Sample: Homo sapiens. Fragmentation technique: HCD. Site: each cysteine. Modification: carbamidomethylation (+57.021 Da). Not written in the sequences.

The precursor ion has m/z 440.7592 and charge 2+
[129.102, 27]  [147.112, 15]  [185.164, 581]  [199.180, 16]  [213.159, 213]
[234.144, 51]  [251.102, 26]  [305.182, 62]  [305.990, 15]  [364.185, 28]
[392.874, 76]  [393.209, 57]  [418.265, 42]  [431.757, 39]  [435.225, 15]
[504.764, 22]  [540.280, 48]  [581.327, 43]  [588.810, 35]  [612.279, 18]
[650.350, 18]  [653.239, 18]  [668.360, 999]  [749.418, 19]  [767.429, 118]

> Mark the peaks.
* 147.11 = y1
* 234.14 = y2
* 305.18 = y3
* 418.27 = y4
* 581.33 = y5
* 668.36 = y6
* 767.43 = y7
* 213.16 = b2
* 129.10 = y1-H2O
* 650.35 = y6-H2O
* 749.42 = y7-H2O
* 185.16 = a2
* 431.76 = p-H2O(2+)
* 251.10 = int. SY
* 364.19 = int. SYI
* 435.23 = int. SYIA

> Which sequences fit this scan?
LVSYIASK, very high, 99%

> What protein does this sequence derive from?
Glutamine--tRNA ligase (QARS1, P47897), residues 72 to 79.

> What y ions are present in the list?
y1, y2, y3, y4, y5, y6 and y7.

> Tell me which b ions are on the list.
b2.